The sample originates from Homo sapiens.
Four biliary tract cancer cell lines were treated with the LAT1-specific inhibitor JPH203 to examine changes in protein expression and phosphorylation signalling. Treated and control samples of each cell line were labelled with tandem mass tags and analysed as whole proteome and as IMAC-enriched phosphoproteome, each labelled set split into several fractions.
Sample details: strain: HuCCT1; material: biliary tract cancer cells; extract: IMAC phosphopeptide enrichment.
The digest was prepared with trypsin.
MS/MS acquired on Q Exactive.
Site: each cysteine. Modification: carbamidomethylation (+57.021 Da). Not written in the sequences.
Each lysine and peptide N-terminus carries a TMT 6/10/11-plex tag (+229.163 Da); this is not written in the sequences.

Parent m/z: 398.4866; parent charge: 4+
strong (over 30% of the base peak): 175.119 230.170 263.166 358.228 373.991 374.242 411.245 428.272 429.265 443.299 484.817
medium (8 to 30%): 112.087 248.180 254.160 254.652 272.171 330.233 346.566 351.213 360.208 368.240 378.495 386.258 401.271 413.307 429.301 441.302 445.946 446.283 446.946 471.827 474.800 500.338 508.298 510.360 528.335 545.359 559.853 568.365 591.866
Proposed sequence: QAVKT[+79.9663]PPRR
Reliability: 0.99
Next best: none found
Mods: phosphorylation on T5
Monoisotopic mass: 1589.9173 Da
Bonds covered: 7 of 8
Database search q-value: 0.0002
From protein: Bromodomain-containing protein 8 (BRD8, Q9H0E9)
Species: Homo sapiens
Observed mass: 1589.917 Da
Stretches of unproven order: P7-R8
Peak annotations: y1 at 175.119; b2 at 429.265; whole tag at 230.170; prec-H3PO4++++ at 373.991; b1 at 358.228; y4++ at 263.166; y3-NH3 at 411.245; prec-H3PO4++++ M+1 at 374.242; b4++ at 443.299; b5-H3PO4++ at 484.817; y3 at 428.272; y4-NH3 at 508.298; int. PR at 254.160; Imm-R-NH3 at 112.087; b3 at 528.335; a1 at 330.233; y4-NH3++ at 254.652; y8-H3PO4++ at 568.365; a3 at 500.338; a2 at 401.271; int. PPR at 351.213